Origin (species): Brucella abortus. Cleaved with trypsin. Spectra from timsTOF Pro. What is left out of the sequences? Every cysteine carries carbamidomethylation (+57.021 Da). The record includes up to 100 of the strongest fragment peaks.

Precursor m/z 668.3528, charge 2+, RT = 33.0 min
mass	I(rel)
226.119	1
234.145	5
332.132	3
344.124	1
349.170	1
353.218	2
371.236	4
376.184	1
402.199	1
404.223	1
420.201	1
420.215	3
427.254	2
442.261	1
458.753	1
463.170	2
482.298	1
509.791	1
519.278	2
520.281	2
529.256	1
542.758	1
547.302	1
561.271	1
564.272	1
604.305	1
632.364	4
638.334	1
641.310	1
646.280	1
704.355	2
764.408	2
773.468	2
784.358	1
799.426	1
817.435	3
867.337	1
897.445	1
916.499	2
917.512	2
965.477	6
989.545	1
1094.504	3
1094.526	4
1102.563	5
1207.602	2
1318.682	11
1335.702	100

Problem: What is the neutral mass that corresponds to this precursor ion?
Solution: Computed: 1334.691 Da. Method: (m/z − 1.00728) × 2.

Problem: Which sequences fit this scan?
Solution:
* KLEAMMLVADSK, very strong

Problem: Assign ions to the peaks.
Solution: 234.145 y2 | 349.170 y3 | 353.218 b3-H2O | 371.236 b3 | 402.199 y4-H2O | 420.215 y4 | 442.261 b4 | 458.753 b8++ | 463.170 int. EAMM | 519.278 y5 | 604.305 y11++ | 632.364 y6 | 704.355 b6 | 799.426 b7-H2O | 817.435 b7 | 916.499 b8 | 965.477 y9 | 1094.526 y10 | 1102.563 b10 | 1207.602 y11 | 1335.702 prec

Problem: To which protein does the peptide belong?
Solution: ATP-dependent protease subunit HslV (hslV, Q57AH8), residues 101 to 112.